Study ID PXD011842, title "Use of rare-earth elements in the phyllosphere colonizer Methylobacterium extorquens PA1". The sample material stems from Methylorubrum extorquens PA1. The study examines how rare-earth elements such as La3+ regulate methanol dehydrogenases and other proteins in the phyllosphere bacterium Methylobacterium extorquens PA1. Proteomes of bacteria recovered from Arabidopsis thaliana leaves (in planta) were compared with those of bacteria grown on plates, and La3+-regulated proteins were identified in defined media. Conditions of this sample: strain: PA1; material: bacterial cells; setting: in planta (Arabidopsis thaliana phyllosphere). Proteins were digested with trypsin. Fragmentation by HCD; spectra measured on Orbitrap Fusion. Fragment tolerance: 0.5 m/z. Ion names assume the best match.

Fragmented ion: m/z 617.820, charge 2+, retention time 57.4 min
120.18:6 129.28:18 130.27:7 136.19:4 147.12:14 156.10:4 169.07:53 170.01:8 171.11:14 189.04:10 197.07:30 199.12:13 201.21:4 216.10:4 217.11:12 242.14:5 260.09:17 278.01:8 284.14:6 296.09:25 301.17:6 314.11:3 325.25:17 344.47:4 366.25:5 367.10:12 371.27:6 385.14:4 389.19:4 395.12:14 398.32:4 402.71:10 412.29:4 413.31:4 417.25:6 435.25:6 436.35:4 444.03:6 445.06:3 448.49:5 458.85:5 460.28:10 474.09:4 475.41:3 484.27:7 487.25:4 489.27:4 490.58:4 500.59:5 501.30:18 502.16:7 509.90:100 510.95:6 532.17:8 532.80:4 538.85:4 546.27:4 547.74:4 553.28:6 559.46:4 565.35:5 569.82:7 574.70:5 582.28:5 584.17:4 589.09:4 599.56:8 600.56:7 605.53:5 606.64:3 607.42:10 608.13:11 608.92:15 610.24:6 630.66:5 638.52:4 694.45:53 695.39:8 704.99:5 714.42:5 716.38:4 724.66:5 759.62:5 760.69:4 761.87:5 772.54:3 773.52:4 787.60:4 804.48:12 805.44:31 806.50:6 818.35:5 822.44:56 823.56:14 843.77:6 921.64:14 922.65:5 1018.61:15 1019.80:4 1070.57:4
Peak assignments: 147.12 -> y1, 260.09 -> y2, 389.19 -> y3, 460.28 -> y4, 607.42 -> y5, 694.45 -> y6, 822.44 -> y7, 921.64 -> y8, 1018.61 -> y9, 509.90 -> y9++, 217.11 -> b2, 314.11 -> b3, 371.27 -> y3-H2O, 804.48 -> y7-H2O, 805.44 -> y7-NH3, 402.71 -> y7-H2O++, 199.12 -> b2-H2O, 296.09 -> b3-H2O, 395.12 -> b4-H2O, 610.24 -> b6-H2O, 1070.57 -> b10-H2O, 189.04 -> a2, 385.14 -> a4, 608.92 -> parent-H2O++, 120.18 -> F immonium, 695.39 -> y6 M+1, 806.50 -> y7-NH3 M+1, 823.56 -> y7 M+1, 922.65 -> y8 M+1, 1019.80 -> y9 M+1
Ranking:
1) ESPVQSFAELK - 0.99
PTMs: none | Cleavages seen: 9 of 10 | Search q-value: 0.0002 | Precursor neutral mass: 1233.625 Da